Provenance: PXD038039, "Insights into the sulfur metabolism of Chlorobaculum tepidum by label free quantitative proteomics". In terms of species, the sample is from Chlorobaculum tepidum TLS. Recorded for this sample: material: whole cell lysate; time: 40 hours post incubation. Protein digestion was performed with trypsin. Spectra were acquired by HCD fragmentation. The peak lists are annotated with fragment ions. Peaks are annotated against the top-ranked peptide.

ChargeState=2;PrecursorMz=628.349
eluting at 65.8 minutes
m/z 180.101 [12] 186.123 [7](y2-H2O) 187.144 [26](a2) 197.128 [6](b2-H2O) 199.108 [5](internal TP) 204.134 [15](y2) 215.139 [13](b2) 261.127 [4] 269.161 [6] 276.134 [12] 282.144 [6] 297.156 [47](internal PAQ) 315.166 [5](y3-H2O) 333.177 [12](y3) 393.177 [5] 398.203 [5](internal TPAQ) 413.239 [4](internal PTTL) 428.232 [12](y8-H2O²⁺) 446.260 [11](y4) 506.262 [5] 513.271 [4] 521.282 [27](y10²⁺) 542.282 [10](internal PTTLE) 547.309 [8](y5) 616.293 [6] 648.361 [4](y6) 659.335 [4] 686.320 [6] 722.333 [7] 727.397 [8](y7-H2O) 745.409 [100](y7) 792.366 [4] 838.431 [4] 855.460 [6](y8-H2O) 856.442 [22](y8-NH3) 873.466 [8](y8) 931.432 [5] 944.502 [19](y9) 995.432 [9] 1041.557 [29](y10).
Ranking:
1) ITPAQPTTLEGK (99%)
Mods: none | Cleavages seen: 9 of 11 | Protein: ATP-dependent RecD2 DNA helicase (recD2, Q8KCL3) | Taxon: Chlorobaculum tepidum | Order not shown by the fragments: I1-T2, G11-K12